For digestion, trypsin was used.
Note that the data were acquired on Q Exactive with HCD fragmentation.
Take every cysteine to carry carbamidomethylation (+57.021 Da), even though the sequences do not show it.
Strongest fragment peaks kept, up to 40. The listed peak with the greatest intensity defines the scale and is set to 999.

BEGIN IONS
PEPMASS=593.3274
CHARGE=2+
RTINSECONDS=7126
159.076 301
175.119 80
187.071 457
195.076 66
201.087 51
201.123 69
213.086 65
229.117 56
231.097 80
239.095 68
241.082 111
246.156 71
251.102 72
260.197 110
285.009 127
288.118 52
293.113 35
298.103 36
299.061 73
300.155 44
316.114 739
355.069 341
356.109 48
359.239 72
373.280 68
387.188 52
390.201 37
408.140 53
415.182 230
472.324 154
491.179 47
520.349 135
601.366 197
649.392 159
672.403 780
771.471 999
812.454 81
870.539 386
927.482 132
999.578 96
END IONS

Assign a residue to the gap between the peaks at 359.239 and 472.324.
gap=113.085; residue=leucine or isoleucine (L/I); residue mass=113.084

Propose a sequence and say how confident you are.
DAEVVAEIIAR
Certainty: 99%
Other possibilities: -

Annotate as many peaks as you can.
159.076 (a(2)), 175.119 (y(1)), 187.071 (b(2)), 201.087 (internal AE), 201.123 (internal EV-CO), 229.117 (internal EV), 246.156 (y(2)), 288.118 (a(3)), 298.103 (b(3)-H2O), 300.155 (internal AEV), 316.114 (b(3)), 359.239 (y(3)), 387.188 (a(4)), 415.182 (b(4)), 472.324 (y(4)), 601.366 (y(5)), 672.403 (y(6)), 771.471 (y(7)), 870.539 (y(8)), 999.578 (y(9))